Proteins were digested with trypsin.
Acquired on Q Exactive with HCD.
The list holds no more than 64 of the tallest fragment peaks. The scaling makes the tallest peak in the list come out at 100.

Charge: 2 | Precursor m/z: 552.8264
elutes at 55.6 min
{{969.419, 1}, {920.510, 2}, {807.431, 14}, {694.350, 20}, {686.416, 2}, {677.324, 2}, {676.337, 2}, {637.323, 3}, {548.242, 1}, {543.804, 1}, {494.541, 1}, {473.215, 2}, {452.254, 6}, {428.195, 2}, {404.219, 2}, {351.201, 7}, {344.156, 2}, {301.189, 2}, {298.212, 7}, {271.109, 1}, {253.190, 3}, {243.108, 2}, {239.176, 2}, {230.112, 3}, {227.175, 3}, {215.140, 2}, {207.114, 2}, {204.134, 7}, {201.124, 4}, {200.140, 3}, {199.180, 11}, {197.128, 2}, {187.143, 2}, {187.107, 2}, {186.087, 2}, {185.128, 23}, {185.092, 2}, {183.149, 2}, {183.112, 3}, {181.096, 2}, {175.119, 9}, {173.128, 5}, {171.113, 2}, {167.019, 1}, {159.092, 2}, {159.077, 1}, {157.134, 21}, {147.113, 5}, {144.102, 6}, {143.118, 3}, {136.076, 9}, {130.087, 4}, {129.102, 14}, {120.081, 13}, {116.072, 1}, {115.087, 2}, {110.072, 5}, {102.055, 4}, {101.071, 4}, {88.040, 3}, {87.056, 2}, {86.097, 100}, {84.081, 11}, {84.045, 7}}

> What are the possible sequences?
ALIIGGQTFGK
Assignment confidence: very strong, 99%

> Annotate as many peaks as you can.
86.097 imm(L/I)
185.128 b2
157.134 a2
694.350 y7
129.102 y1-H2O
807.431 y8
120.081 imm(F)
84.081 imm(K-NH3)
199.180 int(LI-CO)
84.045 imm(Q-NH3)
351.201 y3
298.212 b3
204.134 y2
452.254 y4
147.113 y1
101.071 imm(Q)
130.087 y1-NH3
230.112 int(QT)
143.118 int(IG-CO)
227.175 int(LI)
637.323 y6
920.510 y9
243.108 int(GGQ)
171.113 int(IG)
187.107 y2-NH3
186.087 int(GQ)
344.156 int(GGQT)
676.337 y7-H2O
677.324 y7-NH3
404.219 y8²⁺

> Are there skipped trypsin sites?
No missed sites.